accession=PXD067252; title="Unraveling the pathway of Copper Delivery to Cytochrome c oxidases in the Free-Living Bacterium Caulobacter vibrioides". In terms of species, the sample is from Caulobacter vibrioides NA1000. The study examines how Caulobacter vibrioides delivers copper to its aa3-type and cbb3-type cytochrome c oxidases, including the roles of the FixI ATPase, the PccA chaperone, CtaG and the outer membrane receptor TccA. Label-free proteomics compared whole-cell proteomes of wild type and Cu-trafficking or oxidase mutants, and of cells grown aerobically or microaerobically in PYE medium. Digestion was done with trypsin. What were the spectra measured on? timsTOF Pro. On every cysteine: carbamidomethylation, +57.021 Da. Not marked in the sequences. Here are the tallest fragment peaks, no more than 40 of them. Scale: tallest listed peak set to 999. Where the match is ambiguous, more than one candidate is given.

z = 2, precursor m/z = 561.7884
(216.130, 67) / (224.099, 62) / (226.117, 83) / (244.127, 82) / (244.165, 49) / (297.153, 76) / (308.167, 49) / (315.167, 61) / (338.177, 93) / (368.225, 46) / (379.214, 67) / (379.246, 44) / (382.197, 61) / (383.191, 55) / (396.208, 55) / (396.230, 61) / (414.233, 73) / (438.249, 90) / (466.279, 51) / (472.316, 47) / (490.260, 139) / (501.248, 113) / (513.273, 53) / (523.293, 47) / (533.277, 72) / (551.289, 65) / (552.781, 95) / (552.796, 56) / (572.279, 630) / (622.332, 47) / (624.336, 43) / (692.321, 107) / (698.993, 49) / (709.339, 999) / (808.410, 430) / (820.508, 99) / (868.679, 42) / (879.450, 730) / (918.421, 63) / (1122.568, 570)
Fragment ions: 338.177 [y2], 501.248 [y3], 572.279 [y4], 709.339 [y5], 808.410 [y6], 879.450 [y7], 533.277 [y9 2+], 244.127 [b3], 315.167 [b4], 414.233 [b5], 551.289 [b6], 622.332 [b7], 692.321 [y5-NH3], 226.117 [b3-H2O], 297.153 [b4-H2O], 396.230 [b5-H2O], 216.130 [a3], 552.781 [precursor-H2O 2+], 1122.568 [precursor]
Sequence: GSVAVHAYYR
Assignment confidence: 99%
Mods: none | Explained intensity: 78% | From protein: FAD-linked oxidoreductase (CCNA_01277, A0A0H3C651) | Order not fixed by the main ion series: S2-V3, Y9-R10